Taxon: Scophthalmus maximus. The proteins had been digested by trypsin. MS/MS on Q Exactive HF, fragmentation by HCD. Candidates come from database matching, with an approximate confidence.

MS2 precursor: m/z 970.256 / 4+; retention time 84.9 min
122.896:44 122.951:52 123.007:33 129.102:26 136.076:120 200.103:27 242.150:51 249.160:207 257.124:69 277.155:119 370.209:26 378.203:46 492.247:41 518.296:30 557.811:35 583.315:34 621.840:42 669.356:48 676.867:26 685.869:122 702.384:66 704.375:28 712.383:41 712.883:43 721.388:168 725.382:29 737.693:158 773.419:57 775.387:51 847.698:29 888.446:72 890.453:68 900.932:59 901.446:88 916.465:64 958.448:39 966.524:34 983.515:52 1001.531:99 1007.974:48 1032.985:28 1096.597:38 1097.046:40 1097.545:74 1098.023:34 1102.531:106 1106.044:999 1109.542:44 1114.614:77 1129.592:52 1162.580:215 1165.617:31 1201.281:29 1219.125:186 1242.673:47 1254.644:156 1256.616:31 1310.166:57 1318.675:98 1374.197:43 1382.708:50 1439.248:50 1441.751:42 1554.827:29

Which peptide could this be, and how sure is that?
LYTGGPIADILQQALLPVVDHATC[Carbamidomethyl]TKPDWWGSQVK (confident, 99%)

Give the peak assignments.
ion	m/z
y19(2+)	1106.044
y20(2+)	1162.580
a2	249.160
y21(2+)	1219.125
y19(3+)	737.693
y22(2+)	1254.644
Imm-Y	136.076
b2	277.155
y9	1102.531
b10	1001.531
y23(2+)	1318.675
b11	1114.614
y19-H2O(2+) M+1	1097.545
b9	888.446
internal-QQ	257.124
y7	890.453
b7	702.384
y15(2+)	900.932
b8	773.419
y23-NH3(2+)	1310.166
y30(3+)	1129.592
b10-H2O	983.515
internal-LQ	242.150
y20(3+)	775.387
y25(2+)	1439.248
y24(2+)	1382.708
y17(2+)	1007.974
b12	1242.673
b3	378.203
y24-NH3(2+)	1374.197
b14	1441.751
b5	492.247
y19-H2O(2+)	1097.046
y16(2+)	958.448
b11-H2O	1096.597
y5	518.296
y33(3+)	1201.281
y6	704.375
internal-QA	200.103
y1-H2O	129.102
internal-LQQ	370.209